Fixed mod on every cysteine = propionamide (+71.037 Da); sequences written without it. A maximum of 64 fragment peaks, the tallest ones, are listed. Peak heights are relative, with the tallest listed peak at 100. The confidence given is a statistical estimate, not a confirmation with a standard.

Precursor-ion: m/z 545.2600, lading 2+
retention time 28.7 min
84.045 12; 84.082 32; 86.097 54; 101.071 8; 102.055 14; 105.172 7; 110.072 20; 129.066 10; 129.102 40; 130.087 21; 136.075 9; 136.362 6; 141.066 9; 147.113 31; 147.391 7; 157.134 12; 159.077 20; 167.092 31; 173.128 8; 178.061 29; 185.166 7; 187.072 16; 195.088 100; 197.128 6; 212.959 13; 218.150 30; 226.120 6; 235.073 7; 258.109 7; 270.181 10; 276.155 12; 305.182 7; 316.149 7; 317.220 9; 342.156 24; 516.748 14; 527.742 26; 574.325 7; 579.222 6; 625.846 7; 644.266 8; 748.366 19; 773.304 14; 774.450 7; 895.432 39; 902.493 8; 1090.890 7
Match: GHFCQEVAK (confidence 99%)
Chemical formula: C47H72N14O14S
Matched intensity: 61%
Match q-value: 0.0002
Residues the ladder does not order: none
Annotated peaks: 147.113 (y1), 218.150 (y2), 317.220 (y3), 574.325 (y5), 748.366 (y6), 895.432 (y7), 516.748 (y8++), 195.088 (b2), 342.156 (b3), 644.266 (b5), 773.304 (b6), 129.102 (y1-H2O), 130.087 (y1-NH3), 167.092 (a2), 258.109 (internal-QE), 579.222 (internal-FCQE), 84.045 (imm. E-H2O), 84.082 (imm. K-NH3), 101.071 (imm. Q), 102.055 (imm. E), 110.072 (imm. H)

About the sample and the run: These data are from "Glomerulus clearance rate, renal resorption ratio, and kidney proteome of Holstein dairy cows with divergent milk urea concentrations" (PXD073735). This sample is of Bos taurus origin. The sample: strain: German Holstein; material: kidney cortex and medulla; medium: total mixed ration, 15% crude protein. Cleaved with trypsin. Source instrument: Q Exactive HF.